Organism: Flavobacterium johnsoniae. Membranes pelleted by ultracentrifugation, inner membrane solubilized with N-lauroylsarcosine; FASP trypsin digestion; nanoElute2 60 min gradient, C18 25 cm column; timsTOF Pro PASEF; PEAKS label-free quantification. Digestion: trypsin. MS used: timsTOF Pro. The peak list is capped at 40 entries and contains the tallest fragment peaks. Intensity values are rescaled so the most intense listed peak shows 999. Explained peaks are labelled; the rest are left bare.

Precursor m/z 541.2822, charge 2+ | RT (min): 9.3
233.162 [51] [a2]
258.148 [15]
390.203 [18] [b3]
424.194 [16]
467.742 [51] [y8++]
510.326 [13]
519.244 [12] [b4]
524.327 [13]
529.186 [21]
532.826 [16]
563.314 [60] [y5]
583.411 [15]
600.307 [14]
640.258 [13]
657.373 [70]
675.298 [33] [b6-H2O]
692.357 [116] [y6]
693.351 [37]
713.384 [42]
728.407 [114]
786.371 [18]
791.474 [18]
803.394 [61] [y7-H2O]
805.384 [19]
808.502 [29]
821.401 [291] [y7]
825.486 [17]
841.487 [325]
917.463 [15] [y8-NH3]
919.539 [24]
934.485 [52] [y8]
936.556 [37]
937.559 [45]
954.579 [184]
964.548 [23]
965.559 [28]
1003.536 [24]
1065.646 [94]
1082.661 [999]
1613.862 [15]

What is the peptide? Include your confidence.
FIEESSNKK (firm, 99%)
Likely interfering peptide: KILARPEQK, charge 2, m/z 541.84; its peaks: 728.41 y6, 808.50 b7, 841.49 y7, 936.56 b8, 954.58 y8